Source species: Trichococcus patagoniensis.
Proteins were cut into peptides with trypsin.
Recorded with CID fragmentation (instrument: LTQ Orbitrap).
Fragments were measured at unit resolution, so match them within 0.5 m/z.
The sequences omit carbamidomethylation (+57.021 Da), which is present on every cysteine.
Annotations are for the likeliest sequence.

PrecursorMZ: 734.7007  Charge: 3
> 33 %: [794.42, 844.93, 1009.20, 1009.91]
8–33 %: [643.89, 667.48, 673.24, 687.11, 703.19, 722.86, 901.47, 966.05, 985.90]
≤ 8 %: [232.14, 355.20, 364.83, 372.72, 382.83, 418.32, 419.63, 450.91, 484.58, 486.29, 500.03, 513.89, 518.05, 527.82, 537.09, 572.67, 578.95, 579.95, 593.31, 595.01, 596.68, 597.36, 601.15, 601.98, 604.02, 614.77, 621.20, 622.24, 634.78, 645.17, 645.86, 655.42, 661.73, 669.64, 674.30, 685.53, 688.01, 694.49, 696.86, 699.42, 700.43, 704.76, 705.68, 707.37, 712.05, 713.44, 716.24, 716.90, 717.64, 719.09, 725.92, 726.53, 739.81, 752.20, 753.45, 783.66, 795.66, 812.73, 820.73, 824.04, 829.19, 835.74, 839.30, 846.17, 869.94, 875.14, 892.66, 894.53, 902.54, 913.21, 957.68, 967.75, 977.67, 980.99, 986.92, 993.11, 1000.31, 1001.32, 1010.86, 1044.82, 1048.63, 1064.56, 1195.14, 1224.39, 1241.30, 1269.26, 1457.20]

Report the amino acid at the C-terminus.
The residue is arginine (R).

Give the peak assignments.
| m/z | ion |
|---|---|
| 232.14 | y2 +GR |
| 643.89 | y11(2+) |
| 687.11 | y12(2+) +S |
| 794.42 | y14(2+) +DV |
| 844.93 | y15(2+) +T |
| 901.47 | y16(2+) +L |
| 966.05 | y17(2+) +E |
| 1009.91 | y18(2+) +S |
| 985.90 | b18(2+) |
| 667.48 | y18-H2O(3+) |
| 597.36 | b6-H2O |

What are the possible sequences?
LASELTDVSTIESHPKM(ox)DGR
Confidence: 0.99

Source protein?
Translation initiation factor IF-3 (infC, A0A2T5IQY1), residues 136 to 155.

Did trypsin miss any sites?
1 skipped, after K16.

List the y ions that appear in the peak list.
y2, y11, y12, y14, y15, y16, y17 and y18.

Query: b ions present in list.
b18.